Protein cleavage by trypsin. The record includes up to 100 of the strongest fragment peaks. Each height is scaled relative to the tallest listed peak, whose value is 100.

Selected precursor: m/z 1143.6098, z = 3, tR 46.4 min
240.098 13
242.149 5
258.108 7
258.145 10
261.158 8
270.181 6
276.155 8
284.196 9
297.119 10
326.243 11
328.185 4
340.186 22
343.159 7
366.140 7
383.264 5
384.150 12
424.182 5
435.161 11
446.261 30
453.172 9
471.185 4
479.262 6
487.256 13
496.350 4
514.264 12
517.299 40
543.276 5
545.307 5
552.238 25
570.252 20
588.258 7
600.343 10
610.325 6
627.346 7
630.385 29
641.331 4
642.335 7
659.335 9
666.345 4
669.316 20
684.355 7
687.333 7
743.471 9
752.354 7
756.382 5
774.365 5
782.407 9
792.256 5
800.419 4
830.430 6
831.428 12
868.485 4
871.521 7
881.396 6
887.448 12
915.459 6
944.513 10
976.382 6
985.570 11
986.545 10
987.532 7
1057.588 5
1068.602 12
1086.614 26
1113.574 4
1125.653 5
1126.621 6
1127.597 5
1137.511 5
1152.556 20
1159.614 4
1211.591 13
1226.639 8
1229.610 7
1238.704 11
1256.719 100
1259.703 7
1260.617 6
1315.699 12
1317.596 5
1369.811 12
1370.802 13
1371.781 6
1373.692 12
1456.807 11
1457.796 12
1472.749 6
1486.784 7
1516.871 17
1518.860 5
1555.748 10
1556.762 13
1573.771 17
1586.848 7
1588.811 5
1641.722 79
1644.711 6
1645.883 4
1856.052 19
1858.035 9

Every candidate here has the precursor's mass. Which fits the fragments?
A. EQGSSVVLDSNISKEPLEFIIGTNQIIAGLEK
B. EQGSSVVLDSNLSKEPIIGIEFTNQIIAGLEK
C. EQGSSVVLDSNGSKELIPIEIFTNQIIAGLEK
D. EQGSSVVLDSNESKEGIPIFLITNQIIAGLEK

Option A.

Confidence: 0.98
Fragment ions: 276.155 is y2 | 446.261 is y4 | 517.299 is y5 | 630.385 is y6 | 743.471 is y7 | 871.521 is y8 | 985.570 is y9 | 1086.614 is y10 | 1256.719 is y12 | 1369.811 is y13 | 1516.871 is y14 | 1856.052 is y17 | 258.108 is b2 | 588.258 is b6 | 687.333 is b7 | 800.419 is b8 | 1229.610 is b12 | 1573.771 is b15 | 258.145 is y2-18 | 1068.602 is y10-18 | 1126.621 is y11-17 | 1238.704 is y12-18 | 240.098 is b2-18 | 297.119 is b3-18 | 384.150 is b4-18 | 471.185 is b5-18 | 570.252 is b6-18 | 669.316 is b7-18 | 782.407 is b8-18 | 1211.591 is b12-18 | 1555.748 is b15-18 | 1556.762 is b15-17 | 659.335 is a7 | 242.149 is QI internal | 261.158 is FI internal | 284.196 is IIG internal | 328.185 is VLD internal | 340.186 is EPL internal | 487.256 is PLEF internal | 600.343 is PLEFI internal